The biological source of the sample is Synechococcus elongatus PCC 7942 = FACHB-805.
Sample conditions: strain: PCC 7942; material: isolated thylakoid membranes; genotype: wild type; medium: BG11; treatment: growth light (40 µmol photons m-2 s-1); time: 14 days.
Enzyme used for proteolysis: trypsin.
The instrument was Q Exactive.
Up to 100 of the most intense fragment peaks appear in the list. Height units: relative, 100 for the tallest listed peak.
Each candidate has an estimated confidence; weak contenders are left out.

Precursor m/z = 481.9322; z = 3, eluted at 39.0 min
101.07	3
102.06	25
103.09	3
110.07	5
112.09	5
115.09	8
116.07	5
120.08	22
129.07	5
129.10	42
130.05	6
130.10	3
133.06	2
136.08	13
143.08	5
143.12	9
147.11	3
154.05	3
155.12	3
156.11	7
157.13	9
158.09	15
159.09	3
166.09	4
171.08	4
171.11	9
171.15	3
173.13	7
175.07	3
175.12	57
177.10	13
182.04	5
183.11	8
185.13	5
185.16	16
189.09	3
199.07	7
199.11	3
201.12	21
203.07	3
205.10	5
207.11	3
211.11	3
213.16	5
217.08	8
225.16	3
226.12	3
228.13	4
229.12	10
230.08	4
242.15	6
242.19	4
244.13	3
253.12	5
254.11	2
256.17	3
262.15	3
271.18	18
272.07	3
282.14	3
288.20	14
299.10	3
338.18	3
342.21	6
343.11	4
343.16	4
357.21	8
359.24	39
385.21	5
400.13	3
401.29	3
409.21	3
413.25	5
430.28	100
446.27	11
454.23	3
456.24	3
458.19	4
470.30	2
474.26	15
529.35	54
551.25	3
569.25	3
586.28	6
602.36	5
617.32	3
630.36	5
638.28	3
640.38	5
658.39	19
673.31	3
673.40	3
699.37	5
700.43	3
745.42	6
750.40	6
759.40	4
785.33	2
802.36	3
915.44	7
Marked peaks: 102.06: imm(E), 112.09: imm(R-NH3), 115.09: internal-AA-CO, 143.08: internal-AA, 143.12: internal-VA-CO, 157.13: internal-AL-CO, 158.09: y1-NH3, 171.11: internal-VA, 175.07: internal-DS-CO, 175.12: y1, 185.13: internal-AL, 189.09: internal-SE-CO, 199.07: internal-SE-H2O, 201.12: internal-DL-CO, 203.07: internal-DS, 217.08: internal-SE, 225.16: b2-NH3, 228.13: internal-LN, 229.12: internal-DL, 230.08: internal-ND, 242.15: internal-VAA, 242.19: b2, 244.13: internal-KD, 256.17: internal-AAL, 271.18: y2-NH3, 288.20: y2, 342.21: y3-NH3, 343.16: internal-DLN, 357.21: b3, 359.24: y3, 413.25: y4-NH3, 430.28: y4, 458.19: internal-DLND, 470.30: b4, 529.35: y5, 640.38: y6-H2O, 658.39: y6, 699.37: b6, 745.42: y7, 915.44: b8
Possible sequences:
- IKDLNDSEVAALR 0.95
Modified residues: none
Chemical formula: C61H106N18O22
Calculated mass: 1442.7729 Da
Error: +1.3 ppm
Matched intensity: 61%
From protein: Small ribosomal subunit protein uS13 (rpsM, Q31L28)
Position in protein: 45-57
Species: Synechococcus elongatus
Neutral mass: 1442.775 Da
Order taken from the database: I1-K2, N5-D6